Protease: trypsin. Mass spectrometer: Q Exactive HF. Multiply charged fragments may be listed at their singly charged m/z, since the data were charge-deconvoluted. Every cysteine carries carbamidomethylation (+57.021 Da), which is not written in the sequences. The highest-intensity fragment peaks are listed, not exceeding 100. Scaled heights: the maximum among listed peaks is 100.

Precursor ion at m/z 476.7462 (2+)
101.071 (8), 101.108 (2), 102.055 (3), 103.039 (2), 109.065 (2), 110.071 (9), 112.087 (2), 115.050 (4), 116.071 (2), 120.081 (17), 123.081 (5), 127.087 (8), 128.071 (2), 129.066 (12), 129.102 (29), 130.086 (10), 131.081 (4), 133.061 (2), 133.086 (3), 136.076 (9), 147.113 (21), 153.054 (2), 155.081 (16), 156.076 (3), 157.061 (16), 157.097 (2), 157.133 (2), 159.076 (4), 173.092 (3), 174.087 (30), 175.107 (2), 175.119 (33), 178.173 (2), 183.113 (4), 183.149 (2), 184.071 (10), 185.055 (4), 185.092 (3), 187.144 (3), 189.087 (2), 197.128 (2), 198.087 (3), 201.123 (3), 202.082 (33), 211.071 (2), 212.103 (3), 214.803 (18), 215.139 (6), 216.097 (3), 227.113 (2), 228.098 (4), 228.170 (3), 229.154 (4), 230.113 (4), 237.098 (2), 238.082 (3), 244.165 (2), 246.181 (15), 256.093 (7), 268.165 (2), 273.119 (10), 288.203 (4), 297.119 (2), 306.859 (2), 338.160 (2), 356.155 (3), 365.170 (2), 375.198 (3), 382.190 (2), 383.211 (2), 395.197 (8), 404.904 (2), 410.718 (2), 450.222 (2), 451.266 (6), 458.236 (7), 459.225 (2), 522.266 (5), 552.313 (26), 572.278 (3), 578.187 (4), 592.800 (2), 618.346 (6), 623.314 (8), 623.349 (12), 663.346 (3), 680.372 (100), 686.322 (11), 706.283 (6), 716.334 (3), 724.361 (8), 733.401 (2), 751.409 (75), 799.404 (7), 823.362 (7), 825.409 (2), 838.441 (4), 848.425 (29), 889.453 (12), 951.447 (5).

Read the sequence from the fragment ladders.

With m/z 476.7462 and charge 2+, the precursor has a neutral mass of 951.478 Da.

y series, read from the C-terminus, starting from water plus a proton (19.018):
y1 175.119: +156.101 = R
y2 288.203: +113.084 = L/I
y3 451.266: +163.063 = Y
y4 552.313: +101.047 = T
y5 623.349: +71.036 = A
y6 680.372: +57.023 = G
y7 751.409: +71.037 = A
y8 838.441: +87.032 = S
Difference between MH+ and the last y ion: 114.04 = N

b ions, from the N-terminus, starting at a proton (1.007):
b2 202.082: +201.075 = a mass that would fit N + S
b3 273.119: +71.037 = A

The peptide that matches is NSAGATYIR, with a calculated mass of 951.477 Da. Telling L from I takes more than these masses.

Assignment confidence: secure, 99%
Peak annotations: 101.071: int(AG-CO), 112.087: imm R-NH3, 129.066: int(AG), 131.081: int(SA-CO), 136.076: imm Y, 155.081: int(AT-H2O), 159.076: int(SA), 173.092: int(AT), 174.087: a2, 175.119: y1, 184.071: b2-H2O, 185.055: b2-NH3, 198.087: int(SAG-H2O), 202.082: b2, 212.103: int(GAT-H2O), 216.097: int(SAG), 230.113: int(GAT), 256.093: b3-NH3, 273.119: b3, 288.203: y2, 410.718: y8-H2O(2+), 451.266: y3, 552.313: y4, 623.349: y5, 663.346: y6-NH3, 680.372: y6, 733.401: y7-H2O, 751.409: y7, 838.441: y8